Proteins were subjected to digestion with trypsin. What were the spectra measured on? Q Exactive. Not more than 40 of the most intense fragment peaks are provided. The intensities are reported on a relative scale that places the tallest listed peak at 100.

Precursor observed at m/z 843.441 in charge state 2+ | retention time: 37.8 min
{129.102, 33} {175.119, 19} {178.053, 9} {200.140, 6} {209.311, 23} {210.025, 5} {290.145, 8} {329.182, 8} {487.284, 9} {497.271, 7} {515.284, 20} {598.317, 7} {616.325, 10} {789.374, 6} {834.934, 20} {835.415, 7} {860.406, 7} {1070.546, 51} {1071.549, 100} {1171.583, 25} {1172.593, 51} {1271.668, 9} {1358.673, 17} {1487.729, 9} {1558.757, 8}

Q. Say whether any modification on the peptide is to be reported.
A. No modifications to list.

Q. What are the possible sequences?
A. KAESVTPLAAELGEDR
P(correct): 99%
Could also be: none in contention

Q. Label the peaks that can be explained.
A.
175.119: y_1
200.140: b_2
290.145: y_2
329.182: b_3
487.284: a_5
497.271: b_5-H2O
515.284: b_5
598.317: b_6-H2O
616.325: b_6
789.374: y_7
834.934: prec-NH3^2
860.406: y_8
1070.546: y_10
1171.583: y_11